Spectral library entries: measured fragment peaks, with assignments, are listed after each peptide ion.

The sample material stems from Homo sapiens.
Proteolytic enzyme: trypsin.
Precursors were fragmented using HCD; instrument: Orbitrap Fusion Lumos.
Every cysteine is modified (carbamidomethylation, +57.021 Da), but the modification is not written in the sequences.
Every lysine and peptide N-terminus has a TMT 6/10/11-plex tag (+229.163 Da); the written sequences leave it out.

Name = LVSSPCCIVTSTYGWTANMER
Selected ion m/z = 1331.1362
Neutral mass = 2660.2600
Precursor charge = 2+
#MZ	Relative	annotation
116.070	0.02
147.955	0.08
155.178	0.03
158.092	0.03	y1-NH3
159.885	0.03
175.118	0.28	y1
176.160	0.03
178.333	0.27
179.894	0.04
230.170	0.74	whole tag
254.383	0.03
258.089	0.06	internal PC
287.135	0.03	y2-NH3
298.729	0.04
304.161	0.04	y2
304.270	0.03
315.259	0.46	a1
327.114	0.06
334.736	0.03
343.255	1.00	b1
414.328	0.17	a2
418.121	0.09	internal PCC
435.207	0.05	y3
442.323	0.74	b2
501.358	0.08	a3
511.344	0.09	b3-H2O
529.355	0.64	b3
531.213	0.08
532.216	0.09	y4-NH3
549.246	0.09	y4
570.384	0.03
588.392	0.23	a4
598.377	0.26	b4-H2O
616.387	0.55	b4
620.282	0.12	y5
630.281	0.04
673.856	0.05
721.330	0.11	y6
873.479	0.06	b6
907.409	0.08	y7
942.484	0.08
964.428	0.18	y8
1005.509	0.11	a7
1006.498	0.05
1023.953	0.05
1033.501	0.19	b7
1118.596	0.07	a8
1127.483	0.10	y9
1146.584	0.24	b8
1228.542	0.08	y10
1245.651	0.18	b9
1309.625	0.14
1313.627	0.09
1315.222	0.04
1315.573	0.19	y11
1316.594	0.16
1322.631	0.17	prec-NH3++
1346.707	0.07	b10
1416.633	0.20	y12
1417.625	0.22	y12 M+1
1433.724	0.04	b11
1515.700	0.11	y13
1516.698	0.12	y13 M+1
1628.801	0.05
//
Confidence: almost certain

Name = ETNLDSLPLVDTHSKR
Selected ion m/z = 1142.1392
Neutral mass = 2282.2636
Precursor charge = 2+
#MZ	Relative	annotation
175.118	0.14	y1
178.328	0.85
216.098	0.12	internal TN
230.170	0.31	whole tag
317.218	0.14
331.218	0.13	a1
359.213	0.29	b1
403.197	0.11
424.183	0.17
429.261	0.09
453.211	0.07	internal VDTH
460.261	0.11	b2
464.179	0.07
464.288	0.26
481.204	0.60
488.285	0.08
516.279	0.08
545.311	0.09
574.303	0.33	b3
619.406	0.08	y3
641.370	0.08	y9++
641.884	0.07
644.265	0.11
659.392	0.14	a4
661.295	0.37
662.388	0.34
679.301	0.15
687.388	0.16	b4
719.410	0.32
741.435	0.13	y11++
741.938	0.17	y11++ M+1
802.414	1.00	b5
808.360	0.18
830.445	0.08
840.504	0.08
857.516	0.91	y5
883.394	0.11
889.448	0.45	b6
934.496	0.11
963.031	0.09	y15++
972.540	0.21	y6
974.531	0.21	a7
984.519	0.11	b7-H2O
1002.530	0.41	b7
1055.563	0.11
1064.095	0.18
1064.579	0.19
1078.606	0.18
1111.632	0.09
1112.618	0.17
1120.633	0.19
1124.587	0.18
1125.126	0.08
1125.589	0.19
1133.631	0.70	prec-NH3++
1264.713	0.09	y9-NH3
1265.720	0.11	y9-NH3 M+1
1281.744	0.55	y9
1426.760	0.18	b11
1427.767	0.18	b11 M+1
1465.837	0.08
1481.862	0.25	y11
1482.861	0.29	y11 M+1
1597.883	0.07
//
Confidence: almost certain

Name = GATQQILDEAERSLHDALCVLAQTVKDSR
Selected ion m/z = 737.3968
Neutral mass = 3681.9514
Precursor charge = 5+
#MZ	Relative	annotation
110.071	0.15	imm(H)
159.092	0.07
175.119	0.07	y1
178.317	0.19
178.337	0.28
230.171	0.15	whole tag
232.111	0.11
240.098	0.08
262.151	0.89	y2
285.166	0.26
294.173	0.09
302.684	0.08
358.229	0.16	b2
358.702	0.08
414.744	0.08
441.266	0.16	b3-H2O
459.278	0.42	b3
476.304	0.18
567.329	0.18	y8++
583.776	0.07
587.336	0.59	b4
604.363	0.09
619.299	0.08
623.871	0.32	y9++
665.347	0.29	b16+++
673.404	0.31	y10++
687.397	0.10	a5
689.023	0.24	b17+++
715.394	1.00	b5
750.062	0.10
753.421	0.36	y11++
771.409	0.08	b12++
809.961	0.20	y12++
814.926	0.12	b13++
828.478	0.21	b6
833.783	0.11
845.480	0.21	y13++
845.981	0.26	y13++ M+1
857.469	0.12
857.976	0.16
871.470	0.25	b14++
872.489	0.19
876.465	0.09	y21+++
876.800	0.20	y21+++ M+1
902.993	0.14	y14++
909.131	0.07
914.806	0.29	y22+++
915.142	0.69	y22+++ M+1
934.553	0.09	y6
938.443	0.10
952.503	0.23	y23+++
952.836	0.81
985.577	0.08
990.200	0.09	y24+++
990.529	0.21	y24+++ M+1
998.011	0.11
1033.231	0.07
1033.540	0.17
1053.462	0.09
1062.598	0.08
1089.579	0.07	b18++
1133.650	0.18	y8
1166.547	0.11
1246.732	0.11	y9
//
Confidence: almost certain

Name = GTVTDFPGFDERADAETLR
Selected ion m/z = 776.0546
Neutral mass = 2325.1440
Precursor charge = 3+
#MZ	Relative	annotation
110.070	0.09
120.080	0.24	imm(F)
136.075	0.11
158.091	0.09	y1-NH3
175.118	0.41	y1
178.323	0.25
187.143	0.06
230.169	0.36	whole tag
271.177	0.04	y2-NH3
287.190	0.07	b1
363.160	0.04
376.273	0.09
388.239	0.10	b2
389.247	0.20	y3
417.174	0.07	internal DFPG
459.312	0.04	a3
466.247	0.10	y8++
472.216	0.05
473.322	0.12
474.332	0.07
487.302	0.18	b3
530.768	0.59	y9++
588.349	0.08	b4
589.324	0.33	y5
618.341	0.04
631.391	0.04
657.410	0.11
659.375	0.04
661.393	0.06
703.375	1.00	b5
730.342	0.07	y13-NH3++
738.846	0.06	y13++
754.430	0.08
761.703	0.11
767.411	0.06
770.389	0.05
803.378	0.06	b13-NH3++
812.383	0.44	y14++
812.883	0.58	y14++ M+1
822.448	0.06	a6
850.440	0.22	b6
869.403	0.11	b14++
869.908	0.15	b14++ M+1
914.440	0.05
931.457	0.07
969.438	0.06	b16++
969.945	0.12	y17++
970.464	0.04
998.462	0.10
1004.515	0.06	b8
1011.485	0.07
1020.470	0.10	y18++
1035.444	0.07
1043.492	0.05	y9-NH3
1044.510	0.05
1084.995	0.06
1085.510	0.19
1208.526	0.04
1233.978	0.05
1266.598	0.17	b10
1322.619	0.05	y11
1394.669	0.08
1396.685	0.06
1459.658	0.07	y13-NH3
//
Confidence: almost certain

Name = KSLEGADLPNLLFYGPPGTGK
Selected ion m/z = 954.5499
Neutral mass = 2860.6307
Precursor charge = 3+
#MZ	Relative	annotation
110.071	0.07
120.080	0.20	imm(F)
136.076	0.15	imm(Y)
145.454	0.05
175.121	0.07
178.330	0.64
194.333	0.06
212.103	0.12	internal PN
230.171	0.21	whole tag
248.181	0.09
265.136	0.07
272.174	0.14
299.171	0.07
313.114	0.12
325.187	0.25	internal LPN
344.712	0.12	y5++
376.277	0.15	y1
393.241	0.36	y6++
398.201	0.08
416.212	0.08
433.298	0.18	y2
539.525	0.07
579.842	0.10
580.341	0.81	b7++
591.366	0.11	y4
636.378	0.09
636.883	0.53	b8++
685.412	0.17	b9++
688.418	0.37	y5
741.924	0.09
742.429	1.00	b10++
784.974	0.20
785.474	0.62	y6
798.970	0.83	b11++
819.448	0.23
842.492	0.68	y7
855.513	0.42	b12++
905.471	0.39
905.959	0.11
916.584	0.09	b4
928.592	0.09
986.999	0.52
1005.553	0.30	y8
1043.536	0.20
1057.606	0.08
1107.576	0.10
1136.085	0.29
1152.624	0.16	y9
1159.669	0.27	b7
1204.678	0.14
1209.620	0.21
1272.747	0.28	b8
1342.706	0.10
1351.753	0.08
1438.784	0.09
1596.930	0.09	b11
1837.069	0.08
//
Confidence: almost certain